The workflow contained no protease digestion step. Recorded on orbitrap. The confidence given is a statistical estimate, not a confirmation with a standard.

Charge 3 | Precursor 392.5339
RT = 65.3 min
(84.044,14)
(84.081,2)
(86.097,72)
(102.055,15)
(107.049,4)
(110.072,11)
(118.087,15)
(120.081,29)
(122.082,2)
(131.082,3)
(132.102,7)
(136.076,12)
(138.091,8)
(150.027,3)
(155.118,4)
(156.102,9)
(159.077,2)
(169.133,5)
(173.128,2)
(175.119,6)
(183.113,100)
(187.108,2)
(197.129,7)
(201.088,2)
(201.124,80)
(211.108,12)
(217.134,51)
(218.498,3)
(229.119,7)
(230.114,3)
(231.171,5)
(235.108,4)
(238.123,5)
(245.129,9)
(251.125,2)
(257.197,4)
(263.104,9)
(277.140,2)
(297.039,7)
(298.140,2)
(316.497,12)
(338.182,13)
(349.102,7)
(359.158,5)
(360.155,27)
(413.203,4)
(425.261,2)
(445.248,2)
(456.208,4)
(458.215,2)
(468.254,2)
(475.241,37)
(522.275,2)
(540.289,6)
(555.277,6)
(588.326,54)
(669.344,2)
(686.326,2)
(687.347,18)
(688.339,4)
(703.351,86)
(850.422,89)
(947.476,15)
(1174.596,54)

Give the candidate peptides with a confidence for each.
- EVPFDLHRY (0.99)

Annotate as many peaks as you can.
immonium E-H2O at 84.044, immonium L/I at 86.097, a1 at 102.055, immonium H at 110.072, immonium F at 120.081, immonium Y at 136.076, internal-VP-CO at 169.133, internal-VP at 197.129, a2 at 201.124, b2-H2O at 211.108, internal-PF-CO at 217.134, b2 at 229.119, internal-FD-CO at 235.108, y3++ at 238.123, internal-PF at 245.129, internal-FD at 263.104, y7+++ at 316.497, y2 at 338.182, internal-PFD at 360.155, y3-NH3 at 458.215, y3 at 475.241, internal-DLHR at 522.275, y4 at 588.326, y5-NH3 at 686.326, y5 at 703.351, y6 at 850.422, y7 at 947.476